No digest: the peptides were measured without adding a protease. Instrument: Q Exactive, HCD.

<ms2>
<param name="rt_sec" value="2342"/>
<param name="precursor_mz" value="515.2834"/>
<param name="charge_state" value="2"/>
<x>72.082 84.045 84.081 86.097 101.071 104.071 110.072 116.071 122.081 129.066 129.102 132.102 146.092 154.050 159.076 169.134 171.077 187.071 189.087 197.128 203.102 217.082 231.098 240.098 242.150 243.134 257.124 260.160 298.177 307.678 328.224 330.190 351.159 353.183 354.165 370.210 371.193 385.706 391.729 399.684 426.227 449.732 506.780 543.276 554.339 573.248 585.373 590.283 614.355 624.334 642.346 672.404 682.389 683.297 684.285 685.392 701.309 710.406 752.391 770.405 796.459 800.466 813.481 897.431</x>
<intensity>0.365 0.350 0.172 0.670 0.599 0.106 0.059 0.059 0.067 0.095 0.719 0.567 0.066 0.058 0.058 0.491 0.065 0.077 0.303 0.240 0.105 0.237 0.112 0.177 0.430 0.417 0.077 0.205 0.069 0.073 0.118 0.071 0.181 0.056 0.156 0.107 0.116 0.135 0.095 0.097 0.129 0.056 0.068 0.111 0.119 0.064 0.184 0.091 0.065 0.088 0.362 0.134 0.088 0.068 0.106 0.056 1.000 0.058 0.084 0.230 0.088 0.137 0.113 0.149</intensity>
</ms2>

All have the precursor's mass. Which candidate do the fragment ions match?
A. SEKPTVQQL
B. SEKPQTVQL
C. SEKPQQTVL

It's A: SEKPTVQQL. Ion types: b and y; matched: 10 for A, 8 for B and 5 for C.

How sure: 0.99
Fragment matches: 86.097 -> immonium L/I | 101.071 -> immonium Q | 132.102 -> y1 | 242.150 -> y2-H2O | 243.134 -> y2-NH3 | 72.082 -> immonium V | 642.346 -> b6 | 84.045 -> immonium E-H2O | 189.087 -> a2 | 217.082 -> b2 | 770.405 -> b7 | 260.160 -> y2 | 84.081 -> immonium K-NH3 | 385.706 -> b7²⁺ | 371.193 -> y3-NH3 | 813.481 -> y7 | 543.276 -> b5 | 370.210 -> y3-H2O | 796.459 -> y7-NH3 | 624.334 -> b6-H2O | 752.391 -> b7-H2O | 298.177 -> int(PTV) | 614.355 -> a6 | 685.392 -> y6 | 449.732 -> b8²⁺
Likely interfering peptide: KEGEEQPVL, charge 2, m/z 514.77; its peaks: 328.224 -> y3 | 573.248 -> b5 | 701.309 -> b6 | 897.431 -> b8